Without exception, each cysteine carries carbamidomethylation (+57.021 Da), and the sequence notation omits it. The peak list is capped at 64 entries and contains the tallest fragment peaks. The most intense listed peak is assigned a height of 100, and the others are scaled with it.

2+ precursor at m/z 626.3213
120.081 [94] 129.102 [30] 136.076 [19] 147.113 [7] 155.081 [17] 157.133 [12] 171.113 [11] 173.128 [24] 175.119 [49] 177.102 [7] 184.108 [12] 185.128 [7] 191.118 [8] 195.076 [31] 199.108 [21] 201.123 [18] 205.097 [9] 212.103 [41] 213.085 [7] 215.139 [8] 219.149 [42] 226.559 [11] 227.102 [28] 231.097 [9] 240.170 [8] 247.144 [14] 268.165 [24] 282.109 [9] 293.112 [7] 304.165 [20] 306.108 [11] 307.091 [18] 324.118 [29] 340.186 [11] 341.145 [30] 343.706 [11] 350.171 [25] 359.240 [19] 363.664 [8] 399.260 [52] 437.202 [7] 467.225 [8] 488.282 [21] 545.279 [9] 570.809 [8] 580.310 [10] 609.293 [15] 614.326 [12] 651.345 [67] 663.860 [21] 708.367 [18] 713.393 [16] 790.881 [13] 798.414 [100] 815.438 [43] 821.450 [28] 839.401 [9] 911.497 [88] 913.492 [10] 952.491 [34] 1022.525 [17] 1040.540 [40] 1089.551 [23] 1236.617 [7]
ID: NPELFYEAIR
Assignment confidence: about even, 50%
Other candidates: NPELFYEALR - about even, 50%
The sequence fits with Ile and with Leu.
Neutral mass: 1250.628 Da
Identified fragments, taking the likeliest candidate: 120.081 immonium F, 136.076 immonium Y, 157.133 int(AI-CO), 175.119 y_1, 184.108 a_2, 185.128 int(AI), 195.076 b_2-NH3, 199.108 int(PE-CO), 212.103 b_2, 227.102 int(PE), 293.112 int(YE), 324.118 b_3-NH3, 340.186 int(PEL), 341.145 b_3, 359.240 y_3, 437.202 b_4-NH3, 488.282 y_4, 651.345 y_5, 798.414 y_6, 911.497 y_7, 1022.525 y_8-H2O, 1040.540 y_8

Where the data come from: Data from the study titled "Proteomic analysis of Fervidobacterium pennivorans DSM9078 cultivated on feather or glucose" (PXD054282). This sample is of Fervidobacterium pennivorans DSM 9078 origin. Experimental condition: strain: DSM 9078; genome: CP003260. The protein sample was treated with trypsin for digestion. Acquired on Orbitrap Exploris 480.